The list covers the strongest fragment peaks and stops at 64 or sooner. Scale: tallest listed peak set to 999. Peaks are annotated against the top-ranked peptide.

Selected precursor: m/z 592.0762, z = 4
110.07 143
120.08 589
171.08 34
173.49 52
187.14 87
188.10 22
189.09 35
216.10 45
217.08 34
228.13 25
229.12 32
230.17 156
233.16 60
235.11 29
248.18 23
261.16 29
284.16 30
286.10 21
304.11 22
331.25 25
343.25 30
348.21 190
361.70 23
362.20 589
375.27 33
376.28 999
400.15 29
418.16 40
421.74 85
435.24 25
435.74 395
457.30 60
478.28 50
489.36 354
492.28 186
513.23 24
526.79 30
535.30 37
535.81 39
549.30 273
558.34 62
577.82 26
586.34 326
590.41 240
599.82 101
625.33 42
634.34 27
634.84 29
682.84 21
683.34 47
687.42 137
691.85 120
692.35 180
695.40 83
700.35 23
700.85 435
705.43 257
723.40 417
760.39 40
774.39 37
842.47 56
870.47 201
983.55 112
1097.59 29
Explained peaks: {"y1 +K[+229.1629]": 376.28, "y2 +I": 489.36, "y3 +T": 590.41, "y4 +D": 705.43, "b1 +[+229.1629]-L": 343.25, "b2 +N": 457.30, "b3 +E": 586.34, "b4 +H": 723.40, "b4 2+": 362.20, "b5 +F": 870.47, "b5 2+": 435.74, "b6 +L": 983.55, "b6 2+": 492.28, "b7 +N": 1097.59, "b7 2+": 549.30, "b8 2+ +T": 599.82, "b10 2+ +SD": 700.85, "b11 2+ +F": 774.39, "y4-H2O": 687.42, "b9-H2O 2+": 634.34, "b10-H2O 2+": 691.85, "b10-NH3 2+": 692.35, "a3": 558.34, "a4": 695.40, "a5": 842.47, "int TS-H2O": 171.08, "int NT-CO": 188.10, "int TS": 189.09, "int NT": 216.10, "int DT": 217.08, "int LN": 228.13, "int LD": 229.12, "int FL-CO": 233.16, "int FL": 261.16, "int TSD-H2O": 286.10, "int TSD": 304.11, "int NTSD": 418.16, "imm(H)": 110.07, "imm(F)": 120.08, "whole tag": 230.17, "b9-H2O 2+ 13C": 634.84}
Candidate sequences: {"[+229.1629]-LNEHFLNTSDFLDTIK[+229.1629]": "99%"}
PTMs: a TMT 6/10/11-plex tag on the N-terminus and a TMT 6/10/11-plex tag on K16 | Formula: C102[13C]8H171N23[15N]2O32 | Calculated mass: 2364.2731 Da | Precursor mass error: +1.1 ppm | Explained intensity: 87% | Bond coverage: 14 of 15 | Neutral mass: 2364.276 Da | Order taken from the database: S9-D10

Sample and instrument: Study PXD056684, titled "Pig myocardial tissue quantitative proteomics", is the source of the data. The biological source of the sample is Sus scrofa domesticus. Sample details: strain: Large White; material: myocardial tissue. Cleavage enzyme: trypsin. Recorded with HCD fragmentation (instrument: Orbitrap Fusion).